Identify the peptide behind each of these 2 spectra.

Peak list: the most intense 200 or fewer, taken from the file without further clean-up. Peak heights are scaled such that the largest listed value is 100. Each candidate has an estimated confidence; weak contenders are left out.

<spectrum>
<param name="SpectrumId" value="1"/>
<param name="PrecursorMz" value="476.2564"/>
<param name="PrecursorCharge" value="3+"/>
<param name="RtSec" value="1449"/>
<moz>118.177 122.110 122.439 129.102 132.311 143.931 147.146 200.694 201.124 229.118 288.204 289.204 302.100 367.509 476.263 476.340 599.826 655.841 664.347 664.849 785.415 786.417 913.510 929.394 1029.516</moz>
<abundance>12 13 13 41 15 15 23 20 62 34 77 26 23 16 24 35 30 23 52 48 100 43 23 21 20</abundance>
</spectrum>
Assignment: VEGDLKGPEVDIR - probable, 90%
Monoisotopic mass: 1425.7464 Da | Mass error: +0.7 ppm | Matched intensity: 64% | Protein's organism: Homo sapiens | Observed mass: 1425.747 Da
Peak assignments: y2 at 288.204, y7 at 785.415, y8 at 913.510, y11 2+ at 599.826, y12 2+ at 664.347, b2 at 229.118, a2 at 201.124, internal EGD at 302.100, y2 isotope at 289.204, y12 2+ isotope at 664.849, y7 isotope at 786.417

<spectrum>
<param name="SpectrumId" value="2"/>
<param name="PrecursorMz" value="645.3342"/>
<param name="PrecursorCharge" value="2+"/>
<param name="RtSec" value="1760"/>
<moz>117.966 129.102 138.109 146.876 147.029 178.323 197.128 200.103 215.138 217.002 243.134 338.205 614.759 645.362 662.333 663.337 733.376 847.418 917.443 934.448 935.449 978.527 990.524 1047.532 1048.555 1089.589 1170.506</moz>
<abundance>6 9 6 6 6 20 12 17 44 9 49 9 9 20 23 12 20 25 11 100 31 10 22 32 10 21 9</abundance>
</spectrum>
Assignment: ELISNASDALEK - probable, 90%
Monoisotopic mass: 1288.6511 Da | Mass error: +2.2 ppm | Matched intensity: 65% | Protein's organism: Homo sapiens | Observed mass: 1288.654 Da
Peak assignments: y6 at 662.333, y7 at 733.376, y8 at 847.418, y9 at 934.448, y10 at 1047.532, b2 at 243.134, y1-H2O at 129.102, b3-H2O at 338.205, a2 at 215.138, y6 isotope at 663.337, y9 isotope at 935.449

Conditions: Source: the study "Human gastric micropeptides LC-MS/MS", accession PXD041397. This sample is of Homo sapiens origin. Noncanonical micropeptides were sought in human gastric tissues and cell lines using ultrafiltration-based LC-MS/MS. Normal and gastric cancer tissues, plus cell lines, were fractionated by molecular weight cutoff. Tissue powder lysed in urea/thiourea buffer, ultrafiltration (3-10 kDa and <3 kDa fractions), trypsin digestion, C18 nanoLC, Orbitrap data-dependent MS/MS. The peptides come from proteins digested with trypsin. Analysis was carried out on Orbitrap Fusion Lumos.